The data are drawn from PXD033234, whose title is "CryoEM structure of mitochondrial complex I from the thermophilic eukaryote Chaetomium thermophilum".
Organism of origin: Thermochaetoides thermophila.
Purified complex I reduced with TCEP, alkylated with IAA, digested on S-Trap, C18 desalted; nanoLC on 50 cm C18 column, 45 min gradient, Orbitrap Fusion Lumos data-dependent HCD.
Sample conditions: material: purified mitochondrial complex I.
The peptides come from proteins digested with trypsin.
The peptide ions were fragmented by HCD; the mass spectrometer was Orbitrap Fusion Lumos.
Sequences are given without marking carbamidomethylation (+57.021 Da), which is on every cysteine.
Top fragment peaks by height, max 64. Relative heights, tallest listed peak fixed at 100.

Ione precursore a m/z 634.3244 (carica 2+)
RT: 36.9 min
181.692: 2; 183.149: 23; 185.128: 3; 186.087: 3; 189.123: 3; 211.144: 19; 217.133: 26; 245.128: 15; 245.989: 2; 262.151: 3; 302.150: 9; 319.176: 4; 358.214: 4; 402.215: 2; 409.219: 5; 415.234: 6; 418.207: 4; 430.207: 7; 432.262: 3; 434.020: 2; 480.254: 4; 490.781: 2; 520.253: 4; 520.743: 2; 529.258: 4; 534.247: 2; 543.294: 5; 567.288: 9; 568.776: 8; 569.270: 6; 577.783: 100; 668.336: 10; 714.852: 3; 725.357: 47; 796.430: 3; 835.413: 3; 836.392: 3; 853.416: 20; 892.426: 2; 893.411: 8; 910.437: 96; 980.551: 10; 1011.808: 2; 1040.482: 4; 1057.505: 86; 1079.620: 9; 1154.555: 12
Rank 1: LPFGQGTSAFSR
Confidence: 99%
Alternatives: none found
Elemental formula: C57H86N16O17
Error: -1.1 ppm
Bonds covered: 10 of 11
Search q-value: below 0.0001
Residues the ladder does not order: S11-R12
Fragment matches: 183.149 is a2, 186.087 is GQ internal, 211.144 is b2, 217.133 is PF-CO internal, 245.128 is PF internal, 262.151 is y2, 302.150 is PFG internal, 358.214 is b3, 409.219 is y3, 415.234 is b4, 418.207 is y8-H2O(2+), 430.207 is PFGQ internal, 480.254 is y4, 520.253 is y10-H2O(2+), 520.743 is y10-NH3(2+), 529.258 is y10(2+), 543.294 is b5, 567.288 is y5, 568.776 is y11-H2O(2+), 569.270 is y11-NH3(2+), 577.783 is y11(2+), 668.336 is y6, 725.357 is y7, 835.413 is y8-H2O, 836.392 is y8-NH3, 853.416 is y8, 892.426 is y9-H2O, 893.411 is y9-NH3, 910.437 is y9, 1040.482 is y10-NH3, 1057.505 is y10, 1154.555 is y11